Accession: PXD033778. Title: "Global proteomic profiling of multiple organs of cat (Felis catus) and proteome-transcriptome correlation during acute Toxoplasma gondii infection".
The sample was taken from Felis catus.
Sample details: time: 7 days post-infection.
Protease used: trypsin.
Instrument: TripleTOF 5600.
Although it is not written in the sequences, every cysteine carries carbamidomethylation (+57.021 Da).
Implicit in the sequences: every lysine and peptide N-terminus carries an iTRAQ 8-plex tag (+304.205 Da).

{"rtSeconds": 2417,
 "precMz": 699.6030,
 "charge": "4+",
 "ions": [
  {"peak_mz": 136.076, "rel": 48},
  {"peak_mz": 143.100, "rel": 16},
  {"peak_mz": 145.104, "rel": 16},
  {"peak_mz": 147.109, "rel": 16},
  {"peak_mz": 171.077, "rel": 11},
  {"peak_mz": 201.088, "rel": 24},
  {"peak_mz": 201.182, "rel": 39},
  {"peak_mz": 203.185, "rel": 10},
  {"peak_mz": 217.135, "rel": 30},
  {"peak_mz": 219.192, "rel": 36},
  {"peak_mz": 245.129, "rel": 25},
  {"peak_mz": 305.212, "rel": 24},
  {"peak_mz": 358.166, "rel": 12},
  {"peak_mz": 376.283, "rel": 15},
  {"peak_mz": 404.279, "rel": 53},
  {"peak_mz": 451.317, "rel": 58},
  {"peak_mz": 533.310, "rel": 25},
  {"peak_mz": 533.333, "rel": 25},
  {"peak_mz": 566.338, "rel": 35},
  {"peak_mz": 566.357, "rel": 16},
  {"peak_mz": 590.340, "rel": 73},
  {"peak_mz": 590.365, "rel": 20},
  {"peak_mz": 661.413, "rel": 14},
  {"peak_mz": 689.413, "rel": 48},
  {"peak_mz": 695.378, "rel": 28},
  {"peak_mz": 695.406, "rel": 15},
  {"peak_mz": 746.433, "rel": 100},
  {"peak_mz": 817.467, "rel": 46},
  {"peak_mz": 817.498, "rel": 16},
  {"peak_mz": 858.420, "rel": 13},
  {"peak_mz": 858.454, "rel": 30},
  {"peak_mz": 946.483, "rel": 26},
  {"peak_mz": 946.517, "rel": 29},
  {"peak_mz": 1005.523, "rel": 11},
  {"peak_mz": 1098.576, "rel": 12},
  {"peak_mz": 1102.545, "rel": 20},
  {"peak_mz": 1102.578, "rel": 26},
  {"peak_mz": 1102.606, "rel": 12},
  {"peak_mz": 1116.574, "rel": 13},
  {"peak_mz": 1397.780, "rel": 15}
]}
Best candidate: VEGVGAETSAELDMPFYEDK [99%]
Calculated monoisotopic mass: 2794.3833 Da; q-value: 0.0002; Protein match: Microtubule-associated protein (MAP2, A0ABI7YUH5); Position in protein: 713-732; Species: Felis catus; Observed mass: 2794.383 Da
Peak assignments: 746.43 b5, 590.34 b3, 451.32 y1, 404.28 b1, 689.41 b4, 136.08 Y immonium, 817.47 b6, 566.34 y2, 858.45 y4, 946.52 b7, 695.38 y3, 1102.58 y6, 245.13 internal-PF, 533.33 b2, 201.09 internal-AE, 305.21 tag ion, 376.28 a1, 661.41 a4, 1116.57 b9-H2O, 1005.52 y5